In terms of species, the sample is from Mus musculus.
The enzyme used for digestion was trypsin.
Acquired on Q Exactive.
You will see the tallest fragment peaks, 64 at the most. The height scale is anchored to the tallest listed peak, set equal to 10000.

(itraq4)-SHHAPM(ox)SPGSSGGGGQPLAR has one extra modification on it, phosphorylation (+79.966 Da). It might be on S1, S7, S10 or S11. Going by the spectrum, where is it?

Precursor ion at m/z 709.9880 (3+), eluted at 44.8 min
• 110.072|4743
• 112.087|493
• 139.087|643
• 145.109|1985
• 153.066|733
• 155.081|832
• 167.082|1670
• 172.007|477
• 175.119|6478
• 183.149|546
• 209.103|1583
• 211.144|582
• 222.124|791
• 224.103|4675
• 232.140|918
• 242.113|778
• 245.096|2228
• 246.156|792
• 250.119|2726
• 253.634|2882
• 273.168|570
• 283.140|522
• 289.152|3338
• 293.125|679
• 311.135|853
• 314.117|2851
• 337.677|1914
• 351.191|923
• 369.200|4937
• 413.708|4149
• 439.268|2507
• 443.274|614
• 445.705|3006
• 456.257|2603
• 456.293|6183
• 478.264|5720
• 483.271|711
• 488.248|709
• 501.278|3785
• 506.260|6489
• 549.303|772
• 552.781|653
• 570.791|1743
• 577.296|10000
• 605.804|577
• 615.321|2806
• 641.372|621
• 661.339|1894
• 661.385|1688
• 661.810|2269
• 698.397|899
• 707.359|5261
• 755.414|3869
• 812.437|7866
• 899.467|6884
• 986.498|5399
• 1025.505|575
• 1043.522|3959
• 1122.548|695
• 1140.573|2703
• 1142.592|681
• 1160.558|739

Fits S7, not S10: y11+ at 986.498, y12+ at 1043.522 and y13+ at 1140.573. With the modification on S7 there is a fit to y10+ at 899.467, y11+ at 986.498 and y12+ at 1043.522; with it on S11 there is not. On the basis of b2+ at 369.200, b3+ at 506.260 and b4+ at 577.296, the site that fits is S7, not S1. Localized to S7: (itraq4)-SHHAPM(ox)S(ph)PGSSGGGGQPLAR.

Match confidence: 0.99
Identified fragments:
110.072 → Imm-H
112.087 → Imm-R-NH3
145.109 → whole tag
155.081 → internal PG
175.119 → y1+
183.149 → internal PL-CO
209.103 → internal HA
211.144 → internal PL
224.103 → internal PGS-H2O
232.140 → b1+
242.113 → internal PGS
245.096 → internal PM(ox)
246.156 → y2+
253.634 → b3++
283.140 → internal GQP
289.152 → b4++
337.677 → b5++
351.191 → b2-H2O+
369.200 → b2+
439.268 → y4-NH3+
445.705 → b7-H3PO4++
456.293 → y4+
478.264 → a3+
488.248 → b3-H2O+
506.260 → b3+
549.303 → a4+
570.791 → y13++
577.296 → b4+
641.372 → y6+
698.397 → y7+
755.414 → y8+
812.437 → y9+
899.467 → y10+
986.498 → y11+
1025.505 → y12-H2O+
1043.522 → y12+
1140.573 → y13+